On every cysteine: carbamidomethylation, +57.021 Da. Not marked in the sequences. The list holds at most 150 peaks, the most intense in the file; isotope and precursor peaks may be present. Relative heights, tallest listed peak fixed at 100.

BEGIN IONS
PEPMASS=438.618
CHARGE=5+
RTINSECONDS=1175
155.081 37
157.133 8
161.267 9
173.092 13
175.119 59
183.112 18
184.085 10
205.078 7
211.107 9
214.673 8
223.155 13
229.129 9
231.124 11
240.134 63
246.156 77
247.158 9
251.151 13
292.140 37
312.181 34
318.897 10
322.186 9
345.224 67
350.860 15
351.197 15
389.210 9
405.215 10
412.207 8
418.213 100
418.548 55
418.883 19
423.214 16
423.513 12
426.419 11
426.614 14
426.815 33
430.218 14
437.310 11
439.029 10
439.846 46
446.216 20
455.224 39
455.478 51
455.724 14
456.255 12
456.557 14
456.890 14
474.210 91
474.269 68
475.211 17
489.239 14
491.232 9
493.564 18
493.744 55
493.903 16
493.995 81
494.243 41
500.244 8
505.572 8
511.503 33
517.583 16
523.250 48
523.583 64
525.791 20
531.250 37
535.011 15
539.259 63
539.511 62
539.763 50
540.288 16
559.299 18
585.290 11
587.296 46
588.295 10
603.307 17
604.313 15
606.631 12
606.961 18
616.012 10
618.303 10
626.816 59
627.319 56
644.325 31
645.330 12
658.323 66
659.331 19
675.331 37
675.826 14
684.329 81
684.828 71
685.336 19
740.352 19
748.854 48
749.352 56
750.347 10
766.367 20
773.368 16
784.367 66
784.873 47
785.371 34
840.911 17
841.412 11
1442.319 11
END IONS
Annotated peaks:
175.119: y1 +R
246.156: y2 +A
345.224: y3 +V
474.269: y4 +E
603.307: y5 +E
766.367: y6 +Y
525.791: y8++ +RK
350.860: y8+++
389.210: y9+++ +D
626.816: y10++ +S
418.213: y10+++
684.329: y11++ +D
456.557: y11+++
748.854: y12++ +E
784.367: y13++ +A
523.250: y13+++
840.911: y14++ +I
606.631: y15+++ +H
229.129: y2-NH3
456.255: y4-H2O
585.290: y5-H2O
749.352: y6-NH3
618.303: y10-NH3++
675.331: y11-H2O++
491.232: b4-H2O
223.155: internal-HI-CO
251.151: internal-HI
322.186: internal-HIA
247.158: y2 isotope
351.197: y8+++ isotope
418.548: y10+++ isotope
418.883: y10+++ 2nd isotope
456.890: y11+++ isotope
523.583: y13+++ isotope
606.961: y15+++ isotope
627.319: y10++ isotope
684.828: y11++ isotope
685.336: y11++ 2nd isotope
784.873: y13++ isotope
785.371: y13++ 2nd isotope
841.412: y14++ isotope
Possible identities:
1. (carb)-EAKHIAEDSDRKYEEVAR: 0.99
Chemical formula: C91H145N29O34
Backbone bonds with an ion: 14 of 17
Species: Homo sapiens
Precursor neutral mass: 2188.054 Da

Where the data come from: Sample origin: Homo sapiens. Experimental condition: material: saphenous vein tissue; clinical group: varicose vein; extract: 4 M guanidine hydrochloride extract. Enzyme: trypsin. The peptide ions were fragmented by HCD.